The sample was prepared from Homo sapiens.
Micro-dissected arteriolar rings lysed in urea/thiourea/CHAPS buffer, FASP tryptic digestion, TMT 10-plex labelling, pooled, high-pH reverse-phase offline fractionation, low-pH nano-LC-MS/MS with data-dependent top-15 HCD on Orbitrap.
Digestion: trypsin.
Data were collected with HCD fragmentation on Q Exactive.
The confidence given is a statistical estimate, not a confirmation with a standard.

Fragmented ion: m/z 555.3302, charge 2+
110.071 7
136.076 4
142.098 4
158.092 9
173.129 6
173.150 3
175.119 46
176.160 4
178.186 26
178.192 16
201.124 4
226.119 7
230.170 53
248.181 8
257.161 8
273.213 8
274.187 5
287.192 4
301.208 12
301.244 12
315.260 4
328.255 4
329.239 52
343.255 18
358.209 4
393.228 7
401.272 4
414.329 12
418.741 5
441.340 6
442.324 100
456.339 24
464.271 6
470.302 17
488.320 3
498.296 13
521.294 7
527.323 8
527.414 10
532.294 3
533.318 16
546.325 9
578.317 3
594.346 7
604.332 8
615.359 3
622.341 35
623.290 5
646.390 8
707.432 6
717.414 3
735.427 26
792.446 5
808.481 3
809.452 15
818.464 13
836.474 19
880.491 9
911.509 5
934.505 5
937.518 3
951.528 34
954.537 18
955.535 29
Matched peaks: Y immonium at 136.08; y1-NH3 at 158.09; y1 at 175.12; tag ion at 230.17; y2-NH3 at 257.16; a1 at 273.21; y2 at 274.19; b1 at 301.21; y3-NH3 at 358.21; b2 at 464.27; y4 at 488.32; b3 at 521.29; parent-H2O(2+) at 546.33; a4 at 594.35; b4-H2O at 604.33; b4 at 622.34; y6 at 646.39; a5 at 707.43; b5-H2O at 717.41; b5 at 735.43; a6 at 808.48; y7 at 809.45; b6-H2O at 818.46; b6 at 836.47
Leading candidate: [TMT6plex]-AYGTLTVR [99%]
Modifications: a TMT 6/10/11-plex tag on the N-terminus; Precursor error: +1.3 ppm; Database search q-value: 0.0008; Protein match: 4'-phosphopantetheine phosphatase (PANK4, Q9NVE7); Observed mass: 1108.646 Da; Order taken from the database: none